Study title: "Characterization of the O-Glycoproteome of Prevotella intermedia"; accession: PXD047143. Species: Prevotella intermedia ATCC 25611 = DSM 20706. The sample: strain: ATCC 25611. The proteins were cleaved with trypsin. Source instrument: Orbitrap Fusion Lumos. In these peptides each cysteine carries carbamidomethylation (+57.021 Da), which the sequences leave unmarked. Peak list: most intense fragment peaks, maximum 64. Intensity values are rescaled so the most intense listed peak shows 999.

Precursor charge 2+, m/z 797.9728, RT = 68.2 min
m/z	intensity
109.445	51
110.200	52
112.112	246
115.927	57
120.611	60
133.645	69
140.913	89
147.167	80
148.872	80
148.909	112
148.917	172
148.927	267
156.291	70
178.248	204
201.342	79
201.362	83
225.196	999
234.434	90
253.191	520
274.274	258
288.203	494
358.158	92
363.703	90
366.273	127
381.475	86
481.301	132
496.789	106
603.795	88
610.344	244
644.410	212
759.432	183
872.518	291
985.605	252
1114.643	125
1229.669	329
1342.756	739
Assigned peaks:
y2 288.203
y5 644.410
y6 759.432
y7 872.518
y8 985.605
y9 1114.643
y10 1229.669
y11 1342.756
b2 253.191
b3 366.273
b4 481.301
b5 610.344
a1 112.112
a2 225.196
internal-LDE 358.158
Hits:
#1 (+26)-LILDELLDIKDLR, moderate, 80%
#2 another sequence or form, very low, 20%
Precursor neutral mass: 1593.931 Da